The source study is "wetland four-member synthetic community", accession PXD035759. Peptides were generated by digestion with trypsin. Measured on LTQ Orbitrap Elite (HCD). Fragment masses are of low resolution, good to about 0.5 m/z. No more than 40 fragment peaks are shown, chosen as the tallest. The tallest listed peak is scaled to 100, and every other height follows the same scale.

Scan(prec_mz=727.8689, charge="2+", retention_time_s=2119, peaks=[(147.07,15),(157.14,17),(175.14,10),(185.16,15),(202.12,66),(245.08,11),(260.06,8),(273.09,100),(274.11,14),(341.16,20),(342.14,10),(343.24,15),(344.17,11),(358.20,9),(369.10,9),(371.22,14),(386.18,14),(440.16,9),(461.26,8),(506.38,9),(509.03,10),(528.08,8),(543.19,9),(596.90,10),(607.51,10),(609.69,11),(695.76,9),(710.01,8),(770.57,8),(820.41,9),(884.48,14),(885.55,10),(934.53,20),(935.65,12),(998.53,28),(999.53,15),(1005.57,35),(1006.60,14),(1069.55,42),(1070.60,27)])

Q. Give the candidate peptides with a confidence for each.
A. SNAIANGGYSM(ox)LIK
ID confidence: secure, 99%
Also possible: nothing close

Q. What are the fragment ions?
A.
147.07,y1
185.16,b2-NH3
202.12,b2
245.08,a3
273.09,b3
358.20,a4
386.18,b4
440.16,b5-NH3
607.51,y5
770.57,y6
820.41,a9
884.48,y8
885.55,y8 13C
998.53,y9
999.53,y9 13C
1069.55,y10
1070.60,y10 13C

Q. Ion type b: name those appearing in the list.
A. b2, b3 and b4.

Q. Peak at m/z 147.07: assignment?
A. mz=147.07; ion=y1; description=the last residue (K), charge 1+

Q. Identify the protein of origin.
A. Platelet-activating factor acetylhydrolase plasma/intracellular isoform II (Ccel_2227, B8I4R5, Ruminiclostridium cellulolyticum), residues 406 to 419.

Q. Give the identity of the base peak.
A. The peak at m/z 273.09 is assigned to b3, which represents the first 3 residues (SNA), charge 1+.